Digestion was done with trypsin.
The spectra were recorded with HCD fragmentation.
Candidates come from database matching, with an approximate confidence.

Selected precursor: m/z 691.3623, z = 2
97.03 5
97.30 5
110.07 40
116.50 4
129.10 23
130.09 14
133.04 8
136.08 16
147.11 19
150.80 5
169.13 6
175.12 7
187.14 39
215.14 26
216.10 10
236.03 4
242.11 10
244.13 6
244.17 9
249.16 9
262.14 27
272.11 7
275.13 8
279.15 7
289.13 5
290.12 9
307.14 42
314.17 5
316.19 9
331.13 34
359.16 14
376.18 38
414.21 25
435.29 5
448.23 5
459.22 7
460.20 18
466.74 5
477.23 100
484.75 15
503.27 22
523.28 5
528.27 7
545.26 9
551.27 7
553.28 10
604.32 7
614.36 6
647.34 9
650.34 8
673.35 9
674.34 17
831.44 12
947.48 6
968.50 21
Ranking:
#1 YIHHVQTPVC[Carbamidomethyl]K: fairly confident, 90%
Formula: C62H96N18O16S
Error: +9.3 ppm
Share of listed intensity explained: 39%
Backbone bonds with an ion: 8 of 10
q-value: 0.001
Residues the ladder does not order: Y1-I2, P8-V9
Matched peaks: 110.07 is imm H; 129.10 is y1-H2O; 130.09 is y1-NH3; 133.04 is imm C(cam); 136.08 is imm Y; 147.11 is y1; 249.16 is a2; 289.13 is y2-H2O; 290.12 is y2-NH3; 307.14 is y2; 414.21 is b3; 484.75 is y8++; 503.27 is y4; 523.28 is a4; 551.27 is b4; 553.28 is y9++; 604.32 is y5; 650.34 is b5; 831.44 is y7; 968.50 is y8